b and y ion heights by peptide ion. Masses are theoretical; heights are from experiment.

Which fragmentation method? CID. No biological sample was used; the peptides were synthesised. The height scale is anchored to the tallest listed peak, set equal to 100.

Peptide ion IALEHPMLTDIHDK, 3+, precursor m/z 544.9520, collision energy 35
185.128 5 <b2>
512.283 3 <y4>
535.271 7 <y9^2>
564.314 2 <b5>
603.800 6 <y10^2>
668.322 5 <y11^2>
724.864 100 <y12^2>
728.357 2 <y6>
743.872 1 <b13^2>
760.382 47 <y13^2>
841.441 2 <y7>
1069.535 2 <y9>

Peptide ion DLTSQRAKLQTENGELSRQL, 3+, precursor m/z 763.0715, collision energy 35
229.118 4 <b2>
260.160 2 <y2>
330.166 8 <b3>
416.262 12 <y3>
450.749 4 <b8^2>
503.294 43 <y4>
507.291 24 <b9^2>
545.257 6 <b5>
571.320 18 <b10^2>
616.378 69 <y5>
621.844 10 <b11^2>
637.820 4 <y11^2>
686.365 24 <b12^2>
694.362 10 <y12^2>
701.358 20 <b6>
743.386 35 <b13^2>
745.420 59 <y6>
772.395 26 <b7>
793.928 10 <y14^2>
802.442 78 <y7>
836.418 24 <b15^2>
871.979 12 <y15^2>
892.961 10 <b16^2>
900.490 51 <b8>
916.485 100 <y8>
936.008 16 <y16^2>
936.477 6 <b17^2>
979.524 35 <y17^2>
1013.574 18 <b9>
1014.527 41 <b18^2>
1030.048 71 <y18^2>
1045.527 41 <y9>
1078.556 8 <b19^2>
1141.632 8 <b10>
1146.575 55 <y10>
1274.634 14 <y11>
1371.723 2 <b12>
1387.718 10 <y12>

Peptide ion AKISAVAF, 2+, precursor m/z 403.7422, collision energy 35
166.086 62 <y1>
200.139 15 <b2>
200.631 2 <b4^2>
237.123 55 <y2>
313.223 5 <b3>
321.203 7 <b7^2>
336.192 8 <y3>
471.293 12 <b5>
494.261 7 <y5>
570.361 66 <b6>
607.345 25 <y6>
641.398 100 <b7>

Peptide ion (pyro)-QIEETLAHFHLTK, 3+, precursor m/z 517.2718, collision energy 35
225.123 22 <b2>
248.160 2 <y2>
323.190 3 <y5^2>
354.166 15 <b3>
361.245 4 <y3>
391.719 12 <y6^2>
427.238 51 <y7^2>
483.780 50 <y8^2>
498.303 4 <y4>
526.756 2 <b9^2>
534.303 77 <y9^2>
584.256 8 <b5>
595.285 5 <b10^2>
598.825 100 <y10^2>
645.372 31 <y5>
651.828 2 <b11^2>
663.346 62 <y11^2>
702.351 4 <b12^2>
782.431 3 <y6>
853.468 3 <y7>
905.436 1 <b8>

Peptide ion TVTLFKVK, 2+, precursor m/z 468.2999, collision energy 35
147.113 2 <y1>
201.123 22 <b2>
246.181 3 <y2>
261.176 7 <y4^2>
302.171 7 <b3>
368.242 23 <y6^2>
374.276 3 <y3>
415.255 2 <b4>
417.776 5 <y7^2>
521.345 18 <y4>
634.429 12 <y5>
690.419 1 <b6>
735.476 100 <y6>
789.487 6 <b7>